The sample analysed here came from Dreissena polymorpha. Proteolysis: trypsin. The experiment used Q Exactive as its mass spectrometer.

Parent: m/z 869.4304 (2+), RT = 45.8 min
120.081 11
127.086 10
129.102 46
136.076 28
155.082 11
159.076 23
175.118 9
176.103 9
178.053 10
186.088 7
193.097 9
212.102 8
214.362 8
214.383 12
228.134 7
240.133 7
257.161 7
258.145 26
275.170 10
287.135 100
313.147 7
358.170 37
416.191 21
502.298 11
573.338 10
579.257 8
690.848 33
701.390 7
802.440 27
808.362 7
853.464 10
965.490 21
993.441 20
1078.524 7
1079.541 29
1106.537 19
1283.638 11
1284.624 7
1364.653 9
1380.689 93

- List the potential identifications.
  TGQAPGFNYTQANIQK [0.99]

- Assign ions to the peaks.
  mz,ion
275.17,y(2)
502.30,y(4)
573.34,y(5)
701.39,y(6)
802.44,y(7)
965.49,y(8)
1079.54,y(9)
1283.64,y(11)
1380.69,y(12)
690.85,y(12)²⁺
159.08,b(2)
287.14,b(3)
358.17,b(4)
129.10,y(1)-H2O
257.16,y(2)-H2O
258.15,y(2)-NH3
127.09,int PG-CO
155.08,int PG
186.09,int GQ
228.13,int NI
416.19,int PGFN
579.26,int PGFNY
120.08,Imm-F
136.08,Imm-Y